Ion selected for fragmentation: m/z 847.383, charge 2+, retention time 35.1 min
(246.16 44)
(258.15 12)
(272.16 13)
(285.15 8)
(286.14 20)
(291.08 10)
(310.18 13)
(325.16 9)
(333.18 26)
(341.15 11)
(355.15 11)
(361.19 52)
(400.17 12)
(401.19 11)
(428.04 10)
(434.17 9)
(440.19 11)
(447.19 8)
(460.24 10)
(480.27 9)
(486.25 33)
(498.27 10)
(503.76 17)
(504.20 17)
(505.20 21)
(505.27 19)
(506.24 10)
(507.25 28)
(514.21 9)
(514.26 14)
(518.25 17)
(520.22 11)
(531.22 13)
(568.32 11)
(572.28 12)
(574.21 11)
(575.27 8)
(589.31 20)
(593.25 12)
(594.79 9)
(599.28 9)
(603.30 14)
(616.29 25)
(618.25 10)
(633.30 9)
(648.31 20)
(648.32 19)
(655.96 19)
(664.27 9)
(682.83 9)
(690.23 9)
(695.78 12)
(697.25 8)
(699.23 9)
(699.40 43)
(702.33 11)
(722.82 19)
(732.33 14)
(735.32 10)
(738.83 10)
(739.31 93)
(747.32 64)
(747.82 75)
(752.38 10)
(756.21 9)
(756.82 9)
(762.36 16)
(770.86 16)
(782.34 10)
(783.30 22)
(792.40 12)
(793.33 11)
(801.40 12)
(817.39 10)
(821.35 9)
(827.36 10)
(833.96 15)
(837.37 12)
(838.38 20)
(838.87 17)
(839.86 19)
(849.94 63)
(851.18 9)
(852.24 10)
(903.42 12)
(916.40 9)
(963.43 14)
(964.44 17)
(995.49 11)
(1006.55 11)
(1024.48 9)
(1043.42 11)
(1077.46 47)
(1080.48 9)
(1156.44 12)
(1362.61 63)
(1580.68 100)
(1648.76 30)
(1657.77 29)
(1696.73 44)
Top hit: ISMN(+0.98)GINNSNGMVDAR, probability 0.99
Modified residues: deamidation on N4
Chemical formula: C66H112N22O26S2
Calculated mass: 1692.7560 Da
Share of listed intensity explained: 33%
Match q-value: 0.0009
Precursor neutral mass: 1692.751 Da
Order taken from the database: N8-S9, G11-V13, A15-R16
Ion assignments:
mz,ion
246.16,y2
285.15,int(GIN)
286.14,int(N(+0.98)GI)
361.19,y3
447.19,b4
504.20,b5
599.28,b6-H2O
648.31,y6
747.32,y14^2
747.82,y14^2+i
762.36,y7
782.34,y15-NH3^2
827.36,b8-H2O
838.38,precursor-H2O^2
838.87,precursor-NH3^2
963.43,y9
1077.46,y10
1362.61,y13
1580.68,y15

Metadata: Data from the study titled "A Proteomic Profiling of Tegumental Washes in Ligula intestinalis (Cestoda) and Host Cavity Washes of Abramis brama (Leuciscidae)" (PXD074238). Sample details: extract: PBS wash with protease inhibitors. Enzyme: trypsin. Which instrument? timsTOF Pro.